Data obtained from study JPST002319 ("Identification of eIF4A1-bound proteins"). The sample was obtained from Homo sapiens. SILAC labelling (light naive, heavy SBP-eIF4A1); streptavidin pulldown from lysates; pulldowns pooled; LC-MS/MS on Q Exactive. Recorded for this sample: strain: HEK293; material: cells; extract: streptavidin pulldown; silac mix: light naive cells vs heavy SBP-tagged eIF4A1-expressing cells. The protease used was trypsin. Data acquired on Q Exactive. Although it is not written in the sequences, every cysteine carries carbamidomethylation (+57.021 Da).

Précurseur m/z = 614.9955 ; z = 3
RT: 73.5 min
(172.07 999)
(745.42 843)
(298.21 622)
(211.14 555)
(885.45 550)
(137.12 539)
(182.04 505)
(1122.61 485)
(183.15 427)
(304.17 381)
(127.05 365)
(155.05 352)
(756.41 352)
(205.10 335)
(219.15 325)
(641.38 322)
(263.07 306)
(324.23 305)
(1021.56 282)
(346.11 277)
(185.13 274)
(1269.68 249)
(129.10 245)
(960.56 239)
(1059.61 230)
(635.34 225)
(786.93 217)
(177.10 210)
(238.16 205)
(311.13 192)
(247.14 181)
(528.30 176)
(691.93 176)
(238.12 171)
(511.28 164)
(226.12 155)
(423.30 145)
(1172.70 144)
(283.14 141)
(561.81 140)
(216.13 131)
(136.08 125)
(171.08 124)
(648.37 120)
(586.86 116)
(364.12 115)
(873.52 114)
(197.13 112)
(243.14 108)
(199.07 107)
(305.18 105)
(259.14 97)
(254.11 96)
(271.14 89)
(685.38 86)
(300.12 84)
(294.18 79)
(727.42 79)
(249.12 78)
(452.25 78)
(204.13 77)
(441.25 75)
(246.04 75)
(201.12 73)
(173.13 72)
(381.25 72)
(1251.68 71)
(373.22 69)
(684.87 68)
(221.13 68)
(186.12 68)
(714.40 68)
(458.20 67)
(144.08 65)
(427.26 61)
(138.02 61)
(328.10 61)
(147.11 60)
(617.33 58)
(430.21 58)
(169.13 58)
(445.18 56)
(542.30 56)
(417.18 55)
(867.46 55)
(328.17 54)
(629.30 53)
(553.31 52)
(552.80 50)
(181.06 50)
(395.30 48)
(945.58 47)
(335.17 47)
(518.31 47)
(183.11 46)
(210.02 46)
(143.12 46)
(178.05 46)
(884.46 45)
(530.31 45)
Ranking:
  GNVGFVFTK(+8)EDLTEIR(+10) (99%)
Modified residues: a heavy SILAC label on K9 and a heavy SILAC label on R16
Molecular formula: C70[13C]12H129N15[15N]6O26
Theoretical neutral mass: 1841.9642 Da
Precursor mass error: +0.2 ppm
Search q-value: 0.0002
Stretches of unproven order: G1-N2
Labelled peaks: [(144.08, "a2"), (155.05, "b2-NH3"), (172.07, "b2"), (185.13, "y1"), (243.14, "a3"), (254.11, "b3-NH3"), (271.14, "b3"), (298.21, "y2"), (304.17, "internal VGF"), (311.13, "b4-NH3"), (328.17, "b4"), (427.26, "y3"), (458.20, "b5-NH3"), (511.28, "y8++"), (528.30, "y4"), (552.80, "y9-H2O++"), (553.31, "y9-H2O++ isotope"), (561.81, "y9++"), (635.34, "y10++"), (641.38, "y5"), (684.87, "y11++"), (685.38, "y11++ isotope"), (756.41, "y6"), (786.93, "y13++"), (885.45, "y7"), (1021.56, "y8"), (1122.61, "y9"), (1251.68, "y10-H2O"), (1269.68, "y10")]